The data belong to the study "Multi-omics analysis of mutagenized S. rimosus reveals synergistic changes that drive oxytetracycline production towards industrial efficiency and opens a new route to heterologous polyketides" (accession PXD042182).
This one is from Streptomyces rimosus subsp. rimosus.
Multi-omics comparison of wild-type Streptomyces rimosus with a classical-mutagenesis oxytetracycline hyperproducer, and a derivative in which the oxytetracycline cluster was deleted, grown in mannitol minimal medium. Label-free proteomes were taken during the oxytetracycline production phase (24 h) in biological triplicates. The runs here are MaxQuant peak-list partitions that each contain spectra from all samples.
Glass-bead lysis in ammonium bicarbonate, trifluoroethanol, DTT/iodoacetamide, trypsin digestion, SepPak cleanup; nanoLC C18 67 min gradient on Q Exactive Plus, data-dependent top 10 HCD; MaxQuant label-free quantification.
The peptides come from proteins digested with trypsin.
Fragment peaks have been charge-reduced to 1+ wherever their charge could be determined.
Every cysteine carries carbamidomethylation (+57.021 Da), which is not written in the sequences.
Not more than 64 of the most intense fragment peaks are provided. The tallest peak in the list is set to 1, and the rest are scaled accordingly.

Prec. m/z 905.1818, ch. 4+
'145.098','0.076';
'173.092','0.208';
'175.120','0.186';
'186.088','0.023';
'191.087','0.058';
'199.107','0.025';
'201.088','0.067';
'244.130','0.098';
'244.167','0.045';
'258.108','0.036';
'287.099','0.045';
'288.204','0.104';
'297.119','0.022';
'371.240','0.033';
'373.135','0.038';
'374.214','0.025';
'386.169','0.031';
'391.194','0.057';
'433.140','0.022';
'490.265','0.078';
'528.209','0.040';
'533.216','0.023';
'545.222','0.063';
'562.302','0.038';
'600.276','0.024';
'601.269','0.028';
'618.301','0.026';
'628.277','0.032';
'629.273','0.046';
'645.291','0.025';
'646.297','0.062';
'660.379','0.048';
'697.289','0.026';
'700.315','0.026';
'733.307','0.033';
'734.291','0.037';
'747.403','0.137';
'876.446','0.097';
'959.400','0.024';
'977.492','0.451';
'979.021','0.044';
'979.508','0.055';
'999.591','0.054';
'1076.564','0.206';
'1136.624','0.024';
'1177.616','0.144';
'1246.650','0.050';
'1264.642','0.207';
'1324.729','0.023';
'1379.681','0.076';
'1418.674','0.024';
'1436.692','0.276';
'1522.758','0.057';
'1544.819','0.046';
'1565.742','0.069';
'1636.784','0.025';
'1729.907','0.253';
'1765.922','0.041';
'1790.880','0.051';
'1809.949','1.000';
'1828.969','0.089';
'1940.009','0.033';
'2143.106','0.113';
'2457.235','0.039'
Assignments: y1 +R = 175.120, y2 +L = 288.204, y13 = 1544.819, y15 +GQ = 1729.907, y16 +V = 1828.969, y17++ +Q = 979.021, y19 +GE = 2143.106, y22 +GEQ = 2457.235, y17-NH3 = 1940.009, b3-NH3 = 297.119, b7-H2O = 733.307, b7-NH3 = 734.291, b9-NH3 = 959.400
Shortlist:
  QQGGQHDPQGQGEQGEQVGQTAQFEAVRPEQLR, fairly confident, 90%
Modified residues: none; Molecular formula: C149H233N51O55; Precursor mass error: -0.6 ppm; Share of listed intensity explained: 18%; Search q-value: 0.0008; Taxon: Streptomyces rimosus